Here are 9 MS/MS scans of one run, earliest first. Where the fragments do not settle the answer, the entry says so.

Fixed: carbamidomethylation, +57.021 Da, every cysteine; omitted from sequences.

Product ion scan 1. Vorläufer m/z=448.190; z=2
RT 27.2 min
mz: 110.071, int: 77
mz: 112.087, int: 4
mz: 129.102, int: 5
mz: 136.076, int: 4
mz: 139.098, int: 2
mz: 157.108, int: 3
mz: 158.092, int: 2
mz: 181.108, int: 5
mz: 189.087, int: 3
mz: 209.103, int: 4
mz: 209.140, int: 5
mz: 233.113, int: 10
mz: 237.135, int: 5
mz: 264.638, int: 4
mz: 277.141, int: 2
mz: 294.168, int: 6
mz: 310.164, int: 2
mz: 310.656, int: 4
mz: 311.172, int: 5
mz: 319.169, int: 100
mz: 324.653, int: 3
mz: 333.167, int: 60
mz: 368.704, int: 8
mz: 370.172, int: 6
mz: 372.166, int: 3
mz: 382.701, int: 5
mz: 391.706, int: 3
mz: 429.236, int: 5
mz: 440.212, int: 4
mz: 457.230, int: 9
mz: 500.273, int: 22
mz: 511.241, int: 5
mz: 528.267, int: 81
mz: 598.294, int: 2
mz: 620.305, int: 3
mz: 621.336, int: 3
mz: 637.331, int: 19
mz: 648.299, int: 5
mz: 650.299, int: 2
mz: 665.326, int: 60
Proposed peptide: unidentified

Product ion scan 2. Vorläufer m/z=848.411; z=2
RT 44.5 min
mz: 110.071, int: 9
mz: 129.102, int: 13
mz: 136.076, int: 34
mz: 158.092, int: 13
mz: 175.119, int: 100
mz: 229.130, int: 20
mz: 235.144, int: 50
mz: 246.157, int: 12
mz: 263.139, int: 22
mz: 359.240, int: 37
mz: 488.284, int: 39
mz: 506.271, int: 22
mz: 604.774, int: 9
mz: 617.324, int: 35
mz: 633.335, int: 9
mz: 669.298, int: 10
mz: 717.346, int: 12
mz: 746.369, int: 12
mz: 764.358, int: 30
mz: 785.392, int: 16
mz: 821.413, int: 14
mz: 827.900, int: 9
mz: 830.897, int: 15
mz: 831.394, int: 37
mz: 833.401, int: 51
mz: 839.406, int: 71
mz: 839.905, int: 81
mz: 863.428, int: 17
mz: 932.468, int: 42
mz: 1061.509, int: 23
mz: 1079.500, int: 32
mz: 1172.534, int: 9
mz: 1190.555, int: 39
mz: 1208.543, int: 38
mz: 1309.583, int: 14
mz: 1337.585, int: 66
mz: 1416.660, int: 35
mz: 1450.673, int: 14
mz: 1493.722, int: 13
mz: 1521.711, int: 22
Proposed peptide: no reliable match

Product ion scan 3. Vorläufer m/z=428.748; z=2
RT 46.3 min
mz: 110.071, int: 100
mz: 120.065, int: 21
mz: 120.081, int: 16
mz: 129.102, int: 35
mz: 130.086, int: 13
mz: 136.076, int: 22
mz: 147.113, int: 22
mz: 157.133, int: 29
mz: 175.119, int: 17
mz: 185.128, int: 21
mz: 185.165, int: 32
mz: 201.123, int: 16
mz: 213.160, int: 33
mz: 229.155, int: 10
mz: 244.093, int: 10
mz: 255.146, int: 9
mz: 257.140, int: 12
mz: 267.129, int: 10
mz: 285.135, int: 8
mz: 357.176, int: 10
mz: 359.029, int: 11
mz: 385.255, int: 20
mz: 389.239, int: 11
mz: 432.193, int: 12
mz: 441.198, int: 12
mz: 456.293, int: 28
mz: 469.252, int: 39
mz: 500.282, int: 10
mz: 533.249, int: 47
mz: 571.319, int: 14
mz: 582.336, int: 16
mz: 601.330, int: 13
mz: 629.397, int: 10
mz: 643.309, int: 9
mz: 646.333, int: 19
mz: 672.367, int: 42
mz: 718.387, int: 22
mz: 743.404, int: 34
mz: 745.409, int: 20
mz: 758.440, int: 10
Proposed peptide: IAATDIPR
Confidence: confident
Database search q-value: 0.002
Peak annotations: 175.119 -> y1 +R | 385.255 -> y3 +IP | 500.282 -> y4 +D | 601.330 -> y5 +T | 672.367 -> y6 +A | 743.404 -> y7 +A | 185.128 -> b2 +IA | 255.146 -> y2-17 | 157.133 -> a2

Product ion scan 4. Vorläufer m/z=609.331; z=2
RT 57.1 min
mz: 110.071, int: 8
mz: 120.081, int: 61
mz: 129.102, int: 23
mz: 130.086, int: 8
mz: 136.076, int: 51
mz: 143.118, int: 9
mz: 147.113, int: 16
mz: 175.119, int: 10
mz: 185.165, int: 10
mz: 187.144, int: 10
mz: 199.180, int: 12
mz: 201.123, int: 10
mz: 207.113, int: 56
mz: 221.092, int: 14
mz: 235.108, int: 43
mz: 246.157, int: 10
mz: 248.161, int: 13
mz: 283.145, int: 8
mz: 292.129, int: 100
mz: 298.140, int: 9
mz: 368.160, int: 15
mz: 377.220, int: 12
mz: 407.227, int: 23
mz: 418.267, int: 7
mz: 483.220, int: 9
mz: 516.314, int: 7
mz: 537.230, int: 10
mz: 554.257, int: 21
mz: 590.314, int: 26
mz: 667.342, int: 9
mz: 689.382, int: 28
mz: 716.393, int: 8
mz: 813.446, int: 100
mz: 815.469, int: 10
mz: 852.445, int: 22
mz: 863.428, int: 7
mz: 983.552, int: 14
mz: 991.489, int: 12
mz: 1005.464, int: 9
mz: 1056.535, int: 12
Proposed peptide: SFGLPAENAAIK
Confidence: confident
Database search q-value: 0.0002
Peak annotations: 147.113 -> y1 +K | 516.314 -> y5 | 716.393 -> y7 +AE | 813.446 -> y8 +P | 407.227 -> y8^2 | 983.552 -> y10 +GL | 235.108 -> b2 +SF | 292.129 -> b3 +G | 129.102 -> y1-18 | 130.086 -> y1-17 | 207.113 -> a2 | 298.140 -> PAE internal | 483.220 -> PAENA internal | 554.257 -> PAENAA internal | 120.081 -> immonium F

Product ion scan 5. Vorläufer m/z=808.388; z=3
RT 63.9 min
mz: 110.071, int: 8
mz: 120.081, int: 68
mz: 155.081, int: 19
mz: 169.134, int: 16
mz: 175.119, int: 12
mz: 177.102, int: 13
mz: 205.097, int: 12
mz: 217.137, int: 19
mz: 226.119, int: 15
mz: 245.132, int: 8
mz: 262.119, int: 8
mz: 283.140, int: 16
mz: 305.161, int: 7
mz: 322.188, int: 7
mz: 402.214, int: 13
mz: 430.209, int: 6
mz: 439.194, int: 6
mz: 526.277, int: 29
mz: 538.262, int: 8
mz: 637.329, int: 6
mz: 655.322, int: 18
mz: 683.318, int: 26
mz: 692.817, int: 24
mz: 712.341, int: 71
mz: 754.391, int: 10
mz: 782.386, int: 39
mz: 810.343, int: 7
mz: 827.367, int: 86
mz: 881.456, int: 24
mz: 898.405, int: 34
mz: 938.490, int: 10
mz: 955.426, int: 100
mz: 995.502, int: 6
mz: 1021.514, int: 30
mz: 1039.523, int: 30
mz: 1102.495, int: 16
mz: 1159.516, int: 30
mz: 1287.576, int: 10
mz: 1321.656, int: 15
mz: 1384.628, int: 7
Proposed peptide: LMTEAHVVGTPGAGFGAN(deam)GEGFFR
Confidence: confident
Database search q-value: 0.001
Peak annotations: 175.119 -> y1 +R | 322.188 -> y2 +F | 526.277 -> y4 +GF | 655.322 -> y5 +E | 712.341 -> y6 +G | 827.367 -> y7 +N(deam) | 898.405 -> y8 +A | 955.426 -> y9 +G | 1102.495 -> y10 +F | 1159.516 -> y11 +G | 1287.576 -> y13 +GA | 1384.628 -> y14 +P | 692.817 -> y14^2 | 245.132 -> b2 +LM | 683.318 -> b6 | 782.386 -> b7 +V | 881.456 -> b8 +V | 1039.523 -> b10 +GT | 1321.656 -> b14 | 305.161 -> y2-17 | 810.343 -> y7-17 | 1021.514 -> b10-18 | 217.137 -> a2 | 754.391 -> a7 | 155.081 -> PG internal | 177.102 -> GF-28 internal | 205.097 -> GF internal | 226.119 -> PGA internal | 262.119 -> GFG internal | 283.140 -> PGAG internal | 430.209 -> PGAGF internal | 439.194 -> TEAH internal | 110.071 -> immonium H | 120.081 -> immonium F

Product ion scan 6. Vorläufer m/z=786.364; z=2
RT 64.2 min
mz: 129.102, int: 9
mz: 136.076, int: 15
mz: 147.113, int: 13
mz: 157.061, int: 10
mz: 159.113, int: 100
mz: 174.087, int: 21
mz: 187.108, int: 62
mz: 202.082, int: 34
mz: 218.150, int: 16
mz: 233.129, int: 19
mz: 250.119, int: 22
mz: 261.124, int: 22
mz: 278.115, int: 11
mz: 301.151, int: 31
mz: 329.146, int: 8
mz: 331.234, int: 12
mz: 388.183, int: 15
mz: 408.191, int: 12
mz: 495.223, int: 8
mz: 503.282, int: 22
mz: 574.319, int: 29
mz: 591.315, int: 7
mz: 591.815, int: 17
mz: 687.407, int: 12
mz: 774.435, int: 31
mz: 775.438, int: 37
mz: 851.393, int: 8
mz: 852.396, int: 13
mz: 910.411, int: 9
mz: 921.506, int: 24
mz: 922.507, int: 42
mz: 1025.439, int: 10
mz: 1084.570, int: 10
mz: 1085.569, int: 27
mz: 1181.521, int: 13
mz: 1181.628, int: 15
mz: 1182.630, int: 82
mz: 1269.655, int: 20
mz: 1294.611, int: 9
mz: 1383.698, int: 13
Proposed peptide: NYIGVDASMSDLMR
Confidence: leaning
Peak annotations: 910.411 -> y8 | 1025.439 -> y9 +D | 1181.521 -> y11 +GV | 1294.611 -> y12 +I | 278.115 -> b2 +NY | 250.119 -> a2 | 136.076 -> immonium Y

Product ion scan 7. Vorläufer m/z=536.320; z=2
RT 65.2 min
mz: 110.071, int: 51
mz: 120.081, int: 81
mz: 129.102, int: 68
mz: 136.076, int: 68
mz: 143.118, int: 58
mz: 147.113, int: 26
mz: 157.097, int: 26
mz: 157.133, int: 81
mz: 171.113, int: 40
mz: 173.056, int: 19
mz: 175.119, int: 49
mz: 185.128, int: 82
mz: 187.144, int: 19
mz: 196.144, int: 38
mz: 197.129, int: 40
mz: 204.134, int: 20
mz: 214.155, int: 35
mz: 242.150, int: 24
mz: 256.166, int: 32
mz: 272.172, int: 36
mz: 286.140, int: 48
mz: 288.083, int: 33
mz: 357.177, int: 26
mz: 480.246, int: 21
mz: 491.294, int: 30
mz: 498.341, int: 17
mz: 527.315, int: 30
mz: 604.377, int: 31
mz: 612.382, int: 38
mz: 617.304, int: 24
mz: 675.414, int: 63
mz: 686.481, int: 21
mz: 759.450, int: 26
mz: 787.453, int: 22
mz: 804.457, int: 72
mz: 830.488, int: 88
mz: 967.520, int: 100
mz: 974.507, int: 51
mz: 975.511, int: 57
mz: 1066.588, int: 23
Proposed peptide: QIAFNLIPR
Confidence: confident
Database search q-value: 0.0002
Peak annotations: 175.119 -> y1 +R | 272.172 -> y2 +P | 498.341 -> y4 +LI | 612.382 -> y5 +N | 759.450 -> y6 +F | 830.488 -> y7 +A | 242.150 -> b2 +QI | 214.155 -> a2 | 527.315 -> prec-18^2 | 120.081 -> immonium F

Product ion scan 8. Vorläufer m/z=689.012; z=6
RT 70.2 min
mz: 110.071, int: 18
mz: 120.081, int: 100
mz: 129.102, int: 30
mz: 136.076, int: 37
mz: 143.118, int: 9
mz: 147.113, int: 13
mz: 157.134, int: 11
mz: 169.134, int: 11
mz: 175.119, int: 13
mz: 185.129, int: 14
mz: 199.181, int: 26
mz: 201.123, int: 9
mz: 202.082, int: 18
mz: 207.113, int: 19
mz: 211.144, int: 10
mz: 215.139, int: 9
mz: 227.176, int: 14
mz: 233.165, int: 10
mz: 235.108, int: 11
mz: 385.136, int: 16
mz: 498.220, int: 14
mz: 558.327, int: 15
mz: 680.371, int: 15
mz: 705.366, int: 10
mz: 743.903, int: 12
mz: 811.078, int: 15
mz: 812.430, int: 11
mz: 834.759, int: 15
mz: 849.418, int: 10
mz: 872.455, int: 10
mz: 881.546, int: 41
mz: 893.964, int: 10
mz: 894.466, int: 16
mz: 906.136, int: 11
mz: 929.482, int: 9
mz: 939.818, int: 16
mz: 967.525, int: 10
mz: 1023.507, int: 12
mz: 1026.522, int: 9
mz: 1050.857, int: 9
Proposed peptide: ILSNFNGSFSNMTTLAHELGHAYHGLNLRN(deam)ESILNSR
Confidence: tentative
Runners-up: ILSNFNGSFSNMTTLAHELGHAYHGLN(deam)LRNESILNSR - doubtful; ILSNFNGSFSNMTTLAHELGHAYHGLNLRNESILN(deam)SR - doubtful
Peak annotations (first sequence): 175.119 -> y1 +R | 743.903 -> y13^2 | 812.430 -> y14^2 +H | 893.964 -> y15^2 +Y | 929.482 -> y16^2 +A | 1026.522 -> y18^2 +GH | 811.078 -> y21^3 +HEL | 834.759 -> y22^3 +A | 872.455 -> y23^3 +L | 906.136 -> y24^3 +T | 939.818 -> y25^3 +T | 227.176 -> b2 +IL | 199.181 -> a2 | 157.134 -> LA-28 internal | 185.129 -> LA internal | 201.123 -> LS internal | 202.082 -> SN internal | 207.113 -> SF-28 internal | 215.139 -> TL internal | 235.108 -> SF internal | 110.071 -> immonium H | 120.081 -> immonium F | 136.076 -> immonium Y | 894.466 -> y15^2 13C

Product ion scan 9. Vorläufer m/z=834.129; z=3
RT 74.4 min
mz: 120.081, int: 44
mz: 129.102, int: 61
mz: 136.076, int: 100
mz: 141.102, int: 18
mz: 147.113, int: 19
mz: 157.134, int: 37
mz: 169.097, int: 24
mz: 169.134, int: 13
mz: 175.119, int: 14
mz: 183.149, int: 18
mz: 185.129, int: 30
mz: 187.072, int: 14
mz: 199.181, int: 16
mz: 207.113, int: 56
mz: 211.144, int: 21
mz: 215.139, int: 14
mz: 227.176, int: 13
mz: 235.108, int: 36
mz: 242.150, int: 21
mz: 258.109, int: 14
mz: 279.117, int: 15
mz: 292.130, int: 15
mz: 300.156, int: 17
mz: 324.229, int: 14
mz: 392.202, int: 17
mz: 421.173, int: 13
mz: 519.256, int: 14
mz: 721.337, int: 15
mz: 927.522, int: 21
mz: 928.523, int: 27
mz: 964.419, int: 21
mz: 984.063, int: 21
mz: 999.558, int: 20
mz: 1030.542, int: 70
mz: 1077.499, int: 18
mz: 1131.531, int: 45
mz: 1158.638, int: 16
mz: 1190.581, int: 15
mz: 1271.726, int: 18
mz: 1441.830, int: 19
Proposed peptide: YAGELLNNALGILKPVIGEASTEK
Confidence: fairly confident
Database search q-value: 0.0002
Peak annotations: 147.113 -> y1 +K | 721.337 -> y7 | 1030.542 -> y10 +PVI | 1158.638 -> y11 +K | 1271.726 -> y12 +L | 1441.830 -> y14 +GI | 927.522 -> y18^2 | 984.063 -> y19^2 +L | 235.108 -> b2 +YA | 292.130 -> b3 +G | 421.173 -> b4 +E | 129.102 -> y1-18 | 207.113 -> a2 | 157.134 -> AL-28 internal | 185.129 -> AL internal | 187.072 -> GE internal | 199.181 -> LL-28 internal | 227.176 -> LL internal | 242.150 -> ALG internal | 258.109 -> AGE internal | 300.156 -> GEL internal | 136.076 -> immonium Y

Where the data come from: Peptides were generated by digestion with trypsin. Mass spectrometer Orbitrap Exploris 480, fragmentation HCD.